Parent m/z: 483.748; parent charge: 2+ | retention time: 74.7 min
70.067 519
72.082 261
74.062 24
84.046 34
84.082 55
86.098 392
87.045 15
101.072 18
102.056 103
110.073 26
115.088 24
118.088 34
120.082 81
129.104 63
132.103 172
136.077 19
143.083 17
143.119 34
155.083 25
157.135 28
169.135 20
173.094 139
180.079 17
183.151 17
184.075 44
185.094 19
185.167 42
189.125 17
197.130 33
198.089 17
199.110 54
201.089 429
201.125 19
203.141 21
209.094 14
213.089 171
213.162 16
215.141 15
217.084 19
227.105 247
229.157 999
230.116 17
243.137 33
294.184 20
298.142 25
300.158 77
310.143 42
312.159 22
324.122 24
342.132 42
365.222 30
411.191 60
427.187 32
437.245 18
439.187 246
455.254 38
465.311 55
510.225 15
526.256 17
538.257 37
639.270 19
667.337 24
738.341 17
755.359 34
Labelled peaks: y1 = 132.103; y2 = 229.157; y4 = 455.254; y6 = 667.337; b2 = 201.089; b3 = 300.158; b7 = 738.341; y4-H2O = 437.245; a2 = 173.094; int. VP-CO = 169.135; int. PD-CO = 185.094; int. VP = 197.130; int. PE-CO = 199.110; int. PE-H2O = 209.094; int. PD = 213.089; int. PE = 227.105; int. PDP = 310.143; int. VPD = 312.159; int. DPE-H2O = 324.122; int. DPE = 342.132; int. PDPE = 439.187; Imm-P = 70.067; Imm-V = 72.082; Imm-E-H2O = 84.046; Imm-L/I = 86.098; Imm-E = 102.056
Peptide call: AEVPDPEPL - 0.99
PTMs: none | Formula: C43H67N9O16 | Intensity explained: 79% | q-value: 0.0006 | Organism: Homo sapiens

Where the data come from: Organism(s): Homo sapiens. Recorded for this sample: strain: HAP1; material: cultured cells; extract: HLA class I immunopeptides (W6/32 immunoprecipitation). Which protease was used? None; the peptides were measured undigested. Acquired on Q Exactive HF with HCD.